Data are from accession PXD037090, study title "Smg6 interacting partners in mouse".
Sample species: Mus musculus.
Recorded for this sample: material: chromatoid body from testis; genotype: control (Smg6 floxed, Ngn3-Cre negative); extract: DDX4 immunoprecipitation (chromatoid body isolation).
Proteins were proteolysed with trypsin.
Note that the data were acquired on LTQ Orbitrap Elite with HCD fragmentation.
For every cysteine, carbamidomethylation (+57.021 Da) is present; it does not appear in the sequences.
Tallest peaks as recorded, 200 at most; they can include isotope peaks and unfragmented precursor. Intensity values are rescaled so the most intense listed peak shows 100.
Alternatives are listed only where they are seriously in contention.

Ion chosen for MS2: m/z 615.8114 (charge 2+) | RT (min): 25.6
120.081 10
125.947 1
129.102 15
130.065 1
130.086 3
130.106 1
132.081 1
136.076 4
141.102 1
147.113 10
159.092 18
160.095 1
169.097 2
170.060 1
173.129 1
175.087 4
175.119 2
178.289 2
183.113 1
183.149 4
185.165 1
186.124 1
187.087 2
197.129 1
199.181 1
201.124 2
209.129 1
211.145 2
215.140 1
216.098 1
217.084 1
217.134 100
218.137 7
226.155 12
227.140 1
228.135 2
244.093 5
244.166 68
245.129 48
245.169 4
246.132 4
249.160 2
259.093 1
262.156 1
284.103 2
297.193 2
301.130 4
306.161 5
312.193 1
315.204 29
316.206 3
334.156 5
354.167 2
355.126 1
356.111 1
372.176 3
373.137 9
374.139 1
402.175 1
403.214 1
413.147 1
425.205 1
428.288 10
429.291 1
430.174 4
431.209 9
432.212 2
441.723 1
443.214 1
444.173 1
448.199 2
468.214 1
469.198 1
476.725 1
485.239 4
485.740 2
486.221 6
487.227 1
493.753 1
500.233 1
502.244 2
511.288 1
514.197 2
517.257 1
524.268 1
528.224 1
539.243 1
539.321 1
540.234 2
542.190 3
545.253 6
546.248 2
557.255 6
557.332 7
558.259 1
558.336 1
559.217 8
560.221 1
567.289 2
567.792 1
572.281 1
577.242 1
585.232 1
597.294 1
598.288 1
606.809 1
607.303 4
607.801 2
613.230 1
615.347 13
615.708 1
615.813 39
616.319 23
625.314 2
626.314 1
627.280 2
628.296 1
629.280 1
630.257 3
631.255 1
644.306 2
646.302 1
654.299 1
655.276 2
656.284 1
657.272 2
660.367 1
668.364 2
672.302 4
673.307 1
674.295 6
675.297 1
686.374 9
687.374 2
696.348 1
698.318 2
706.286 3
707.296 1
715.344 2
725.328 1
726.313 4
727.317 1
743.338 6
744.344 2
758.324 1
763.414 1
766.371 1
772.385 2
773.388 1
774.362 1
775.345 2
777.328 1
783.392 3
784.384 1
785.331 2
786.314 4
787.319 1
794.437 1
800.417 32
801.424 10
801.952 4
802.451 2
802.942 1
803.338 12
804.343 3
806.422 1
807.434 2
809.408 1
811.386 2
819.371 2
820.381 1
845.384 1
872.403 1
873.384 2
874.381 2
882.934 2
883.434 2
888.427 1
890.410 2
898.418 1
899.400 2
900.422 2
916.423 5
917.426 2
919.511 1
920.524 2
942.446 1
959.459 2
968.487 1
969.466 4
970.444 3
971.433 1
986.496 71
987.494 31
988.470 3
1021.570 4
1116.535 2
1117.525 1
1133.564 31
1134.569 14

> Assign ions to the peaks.
147.11 is y1 +K, 244.17 is y2 +P, 315.20 is y3 +A, 428.29 is y4 +I, 557.33 is y5 +E, 686.37 is y6 +E, 800.42 is y7 +N, 986.50 is y8 +W, 493.75 is y8^2, 1133.56 is y9 +F, 567.29 is y9^2, 245.13 is b2 +PF, 431.21 is b3 +W, 545.25 is b4 +N, 674.30 is b5 +E, 803.34 is b6 +E, 916.42 is b7 +I, 129.10 is y1-H2O, 130.09 is y1-NH3, 226.16 is y2-H2O, 227.14 is y2-NH3, 297.19 is y3-H2O, 539.32 is y5-H2O, 668.36 is y6-H2O, 783.39 is y7-NH3, 968.49 is y8-H2O, 969.47 is y8-NH3, 485.24 is y8-NH3^2, 1116.54 is y9-NH3, 528.22 is b4-NH3, 657.27 is b5-NH3, 785.33 is b6-H2O, 786.31 is b6-NH3, 898.42 is b7-H2O, 899.40 is b7-NH3, 217.13 is a2, 403.21 is a3, 517.26 is a4, 646.30 is a5, 775.35 is a6, 888.43 is a7, 606.81 is precursor-H2O^2, 607.30 is precursor-NH3^2, 615.81 is precursor^2, 141.10 is int. AP-CO, 169.10 is int. AP, 216.10 is int. NE-CO, 244.09 is int. NE, 259.09 is int. EE, 301.13 is int. WN, 306.16 is int. FW-CO, 334.16 is int. FW, 354.17 is int. EEI-H2O, 355.13 is int. NEE-H2O, 372.18 is int. EEI, 373.14 is int. NEE, 430.17 is int. WNE, 443.21 is int. EEIA, 448.20 is int. FWN, 486.22 is int. NEEI, 559.22 is int. WNEE, 577.24 is int. FWNE, 120.08 is immonium F, 159.09 is immonium W, 130.11 is y1-H2O M+1, 160.10 is immonium W M+1, 218.14 is a2 M+1, 245.17 is y2 M+1, 246.13 is b2 M+1, 316.21 is y3 M+1, 374.14 is int. NEE M+1, 429.29 is y4 M+1, 432.21 is b3 M+1, 485.74 is y8-NH3^2 M+1, 487.23 is int. NEEI M+1, 558.34 is y5 M+1, 560.22 is int. WNEE M+1, 567.79 is y9^2 M+1, 607.80 is precursor-NH3^2 M+1, 616.32 is precursor^2 M+1, 675.30 is b5 M+1, 687.37 is y6 M+1, 787.32 is b6-NH3 M+1, 801.42 is y7 M+1, 804.34 is b6 M+1, 917.43 is b7 M+1, 987.49 is y8 M+1, 1134.57 is y9 M+1

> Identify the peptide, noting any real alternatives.
#1 PFWNEEIAPK, confident, 99%

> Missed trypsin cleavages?
None present.

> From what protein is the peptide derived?
Phosphoglycerate mutase 2 (Pgam2, O70250), residues 165 to 174.

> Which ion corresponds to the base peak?
m/z 217.134 is a2: the first 2 residues (PF), charge 1+, minus CO.